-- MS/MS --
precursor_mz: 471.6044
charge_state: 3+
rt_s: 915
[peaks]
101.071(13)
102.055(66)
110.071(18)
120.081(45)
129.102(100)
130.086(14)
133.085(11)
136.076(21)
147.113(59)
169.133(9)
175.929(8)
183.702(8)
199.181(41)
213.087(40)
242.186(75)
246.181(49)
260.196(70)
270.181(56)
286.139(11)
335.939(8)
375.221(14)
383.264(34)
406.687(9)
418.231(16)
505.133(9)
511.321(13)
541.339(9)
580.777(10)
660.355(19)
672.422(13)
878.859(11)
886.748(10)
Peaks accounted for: 147.113 y1 +K | 246.181 y2 +V | 418.231 y4 +GD | 660.355 y6 +EI | 270.181 b2 +(cam)-VL | 383.264 b3 +L | 511.321 b4 +Q | 130.086 y1-NH3 | 129.102 a1 | 242.186 a2 | 286.139 int. IGD | 101.071 imm(Q) | 102.055 imm(E)
Leading candidate: (cam)-VLLQLEEIGDVK - 35% / (cam)-VLIQLEEIGDVK - 35%
The I/L forms fit the peaks equally well.
Observed mass: 1411.791 Da

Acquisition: Conditions of this sample: organism: Helicobacter pylori. The protease used was trypsin.